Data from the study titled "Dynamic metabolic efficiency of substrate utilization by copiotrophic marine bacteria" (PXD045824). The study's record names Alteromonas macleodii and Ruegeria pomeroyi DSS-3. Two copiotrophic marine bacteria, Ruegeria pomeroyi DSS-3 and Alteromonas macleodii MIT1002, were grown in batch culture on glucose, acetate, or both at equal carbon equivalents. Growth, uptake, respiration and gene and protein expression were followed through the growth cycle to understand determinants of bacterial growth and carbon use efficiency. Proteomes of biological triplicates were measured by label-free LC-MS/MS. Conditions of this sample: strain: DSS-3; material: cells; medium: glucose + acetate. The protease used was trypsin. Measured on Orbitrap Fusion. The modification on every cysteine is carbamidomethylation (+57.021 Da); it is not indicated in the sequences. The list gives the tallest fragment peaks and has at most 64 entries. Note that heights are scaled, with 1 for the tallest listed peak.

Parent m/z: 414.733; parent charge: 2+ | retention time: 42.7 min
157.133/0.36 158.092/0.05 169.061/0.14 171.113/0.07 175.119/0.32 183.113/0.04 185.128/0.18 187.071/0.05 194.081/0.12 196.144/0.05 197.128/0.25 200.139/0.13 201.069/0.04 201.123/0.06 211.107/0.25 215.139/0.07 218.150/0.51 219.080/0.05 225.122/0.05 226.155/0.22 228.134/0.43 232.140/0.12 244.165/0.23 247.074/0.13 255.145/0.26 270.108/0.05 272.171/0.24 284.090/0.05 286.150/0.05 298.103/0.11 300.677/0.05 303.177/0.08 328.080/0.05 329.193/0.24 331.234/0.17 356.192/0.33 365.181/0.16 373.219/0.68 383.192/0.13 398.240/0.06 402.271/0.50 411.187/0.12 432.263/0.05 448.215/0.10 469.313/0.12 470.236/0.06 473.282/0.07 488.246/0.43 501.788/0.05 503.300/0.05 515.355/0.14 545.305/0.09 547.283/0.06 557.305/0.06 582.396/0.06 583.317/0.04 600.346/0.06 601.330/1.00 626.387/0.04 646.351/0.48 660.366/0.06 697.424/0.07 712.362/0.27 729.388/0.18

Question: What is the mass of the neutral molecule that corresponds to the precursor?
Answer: The expression (m/z − 1.00728) × 2 evaluates to 827.451 Da.

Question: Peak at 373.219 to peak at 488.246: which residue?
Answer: The gap amounts to 115.027; the matching residue is aspartate (D) at residue mass 115.027.

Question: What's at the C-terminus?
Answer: Arginine, i.e. R.

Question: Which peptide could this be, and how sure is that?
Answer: VQIDTPR [99%]

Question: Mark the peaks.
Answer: y1-17 (158.092), y1 (175.119), a2 (200.139), b2-17 (211.107), b2 (228.134), y2-17 (255.145), y2 (272.171), y3-17 (356.192), y3 (373.219), y4-18 (470.236), y4 (488.246), y5-18 (583.317), y5 (601.330), y6-17 (712.362), y6 (729.388)

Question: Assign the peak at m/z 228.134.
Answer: The ion b2 accounts for m/z 228.134: the first 2 residues (VQ), charge 1+.